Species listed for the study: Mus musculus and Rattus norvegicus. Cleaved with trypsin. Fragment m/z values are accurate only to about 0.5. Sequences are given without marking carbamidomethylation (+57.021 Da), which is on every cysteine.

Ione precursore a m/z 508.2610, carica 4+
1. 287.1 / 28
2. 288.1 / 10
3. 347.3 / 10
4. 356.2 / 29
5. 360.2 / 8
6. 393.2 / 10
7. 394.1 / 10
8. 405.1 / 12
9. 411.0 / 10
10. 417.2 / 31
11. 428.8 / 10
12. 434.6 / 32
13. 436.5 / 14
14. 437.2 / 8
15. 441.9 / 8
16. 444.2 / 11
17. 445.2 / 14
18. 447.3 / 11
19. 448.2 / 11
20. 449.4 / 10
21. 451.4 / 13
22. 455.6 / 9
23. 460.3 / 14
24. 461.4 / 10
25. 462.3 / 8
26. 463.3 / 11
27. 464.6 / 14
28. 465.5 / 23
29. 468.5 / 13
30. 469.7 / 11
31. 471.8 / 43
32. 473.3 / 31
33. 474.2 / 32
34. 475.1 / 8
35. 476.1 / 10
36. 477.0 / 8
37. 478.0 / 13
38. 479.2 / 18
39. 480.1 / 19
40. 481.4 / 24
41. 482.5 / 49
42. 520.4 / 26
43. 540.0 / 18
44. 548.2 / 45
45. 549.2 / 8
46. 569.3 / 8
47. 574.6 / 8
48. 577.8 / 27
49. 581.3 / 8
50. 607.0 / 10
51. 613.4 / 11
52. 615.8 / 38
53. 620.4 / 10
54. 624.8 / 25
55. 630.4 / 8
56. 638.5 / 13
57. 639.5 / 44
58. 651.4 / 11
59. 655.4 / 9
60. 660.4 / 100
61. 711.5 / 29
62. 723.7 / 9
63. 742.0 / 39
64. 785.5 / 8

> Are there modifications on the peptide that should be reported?
No, nothing to report.

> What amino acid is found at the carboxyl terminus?
It is arginine (R).

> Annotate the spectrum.
660.4 = b14++ | 548.2 = y4 | 742.0 = b15++ | 615.8 = y17+++ or b13-H2O++ | 417.2 = y3 | 711.5 = y5 | 624.8 = b13++ | 574.6 = b12++ | 549.2 = y4 13C

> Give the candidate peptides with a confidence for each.
  GKATLTADKSSSTAYMELR (0.99)